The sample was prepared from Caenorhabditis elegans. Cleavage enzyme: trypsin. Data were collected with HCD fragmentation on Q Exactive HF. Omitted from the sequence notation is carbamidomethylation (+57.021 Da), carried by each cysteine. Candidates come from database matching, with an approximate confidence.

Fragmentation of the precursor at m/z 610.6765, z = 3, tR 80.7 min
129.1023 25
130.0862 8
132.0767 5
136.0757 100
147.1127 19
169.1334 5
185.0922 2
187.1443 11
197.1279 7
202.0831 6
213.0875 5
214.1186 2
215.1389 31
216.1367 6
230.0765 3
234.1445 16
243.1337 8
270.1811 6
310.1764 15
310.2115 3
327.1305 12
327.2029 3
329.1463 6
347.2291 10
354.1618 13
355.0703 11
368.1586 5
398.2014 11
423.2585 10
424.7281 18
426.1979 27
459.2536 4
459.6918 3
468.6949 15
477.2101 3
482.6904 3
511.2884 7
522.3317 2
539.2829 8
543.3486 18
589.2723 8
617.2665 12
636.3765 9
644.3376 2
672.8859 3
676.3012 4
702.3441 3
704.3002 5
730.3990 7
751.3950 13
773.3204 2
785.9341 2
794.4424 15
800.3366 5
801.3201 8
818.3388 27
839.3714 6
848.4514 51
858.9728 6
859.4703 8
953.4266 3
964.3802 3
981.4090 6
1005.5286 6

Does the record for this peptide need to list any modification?
Modifications to report: none.

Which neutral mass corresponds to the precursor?
1829.008 Da, i.e. (m/z − 1.00728) × 3.

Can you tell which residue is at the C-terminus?
It is lysine (K).

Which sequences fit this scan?
LEKDRLPANSYPVLSK [99%]

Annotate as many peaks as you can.
y1-H2O 129.10, y1-NH3 130.09, imm. Y 136.08, y1 147.11, a2 215.14, y2-H2O 216.14, y2 234.14, b2 243.13, PVL internal 310.21, y3 347.23, y5 543.35, b11^2 644.34, y12^2 672.89, y13^2 730.40, y14-NH3^2 785.93, y14^2 794.44, y15^2 858.97, y15^2+i 859.47

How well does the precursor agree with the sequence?
We calculate m/z 610.6755, so the error is +1.6 ppm.